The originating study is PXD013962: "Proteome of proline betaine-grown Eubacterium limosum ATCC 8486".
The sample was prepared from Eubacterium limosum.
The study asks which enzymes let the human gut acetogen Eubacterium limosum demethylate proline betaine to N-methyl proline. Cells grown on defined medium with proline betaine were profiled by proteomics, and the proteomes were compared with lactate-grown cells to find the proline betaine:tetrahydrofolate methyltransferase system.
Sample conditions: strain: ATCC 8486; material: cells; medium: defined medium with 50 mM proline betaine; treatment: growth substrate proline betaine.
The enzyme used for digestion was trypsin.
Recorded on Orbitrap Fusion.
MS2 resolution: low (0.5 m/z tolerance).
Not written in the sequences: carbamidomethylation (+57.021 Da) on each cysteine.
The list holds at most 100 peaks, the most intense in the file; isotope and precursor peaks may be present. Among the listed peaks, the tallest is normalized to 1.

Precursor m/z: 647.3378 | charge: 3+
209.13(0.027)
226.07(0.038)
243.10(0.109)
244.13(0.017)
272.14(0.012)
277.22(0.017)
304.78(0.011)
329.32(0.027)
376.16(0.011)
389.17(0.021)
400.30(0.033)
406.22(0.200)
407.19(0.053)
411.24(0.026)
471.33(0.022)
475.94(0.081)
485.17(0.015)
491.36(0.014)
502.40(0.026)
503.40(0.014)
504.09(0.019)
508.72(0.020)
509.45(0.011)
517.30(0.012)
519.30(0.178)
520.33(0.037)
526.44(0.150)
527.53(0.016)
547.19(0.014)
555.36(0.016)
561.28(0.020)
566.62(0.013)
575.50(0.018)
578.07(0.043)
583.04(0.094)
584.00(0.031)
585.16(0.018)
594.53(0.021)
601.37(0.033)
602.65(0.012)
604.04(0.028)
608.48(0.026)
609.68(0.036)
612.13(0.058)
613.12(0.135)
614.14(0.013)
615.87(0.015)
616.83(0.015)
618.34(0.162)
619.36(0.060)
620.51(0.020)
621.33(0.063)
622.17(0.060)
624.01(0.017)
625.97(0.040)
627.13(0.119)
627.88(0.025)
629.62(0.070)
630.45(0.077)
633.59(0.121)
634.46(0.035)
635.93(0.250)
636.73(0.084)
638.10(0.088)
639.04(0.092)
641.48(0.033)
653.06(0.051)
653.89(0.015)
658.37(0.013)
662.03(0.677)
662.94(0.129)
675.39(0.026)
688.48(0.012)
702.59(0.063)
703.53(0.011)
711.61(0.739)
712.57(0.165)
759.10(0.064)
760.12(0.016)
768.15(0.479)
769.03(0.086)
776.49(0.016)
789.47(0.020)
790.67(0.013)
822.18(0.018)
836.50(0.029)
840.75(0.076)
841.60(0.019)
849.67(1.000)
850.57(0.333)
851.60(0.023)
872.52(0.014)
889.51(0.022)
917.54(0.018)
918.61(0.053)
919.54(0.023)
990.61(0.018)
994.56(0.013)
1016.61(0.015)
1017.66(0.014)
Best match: NQYIVGTLTENVHAAPGR
Confidence in the match: 0.99
Modifications: none
Calculated mass: 1938.9912 Da
Error: +0.2 ppm
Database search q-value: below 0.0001
Measured neutral mass: 1938.992 Da
Fragment assignments: {"226.07": "b2-NH3", "243.10": "b2", "329.32": "y3", "400.30": "y4", "406.22": "b3", "407.19": "b3+i", "471.33": "y5", "475.94": "y9^2", "519.30": "b4", "520.33": "b4+i", "526.44": "y10^2", "583.04": "y11^2", "601.37": "b5-NH3", "618.34": "b5", "619.36": "b5+i", "633.59": "y12^2", "662.03": "y13^2", "675.39": "b6", "711.61": "y14^2", "768.15": "y15^2", "849.67": "y16^2", "889.51": "b8"}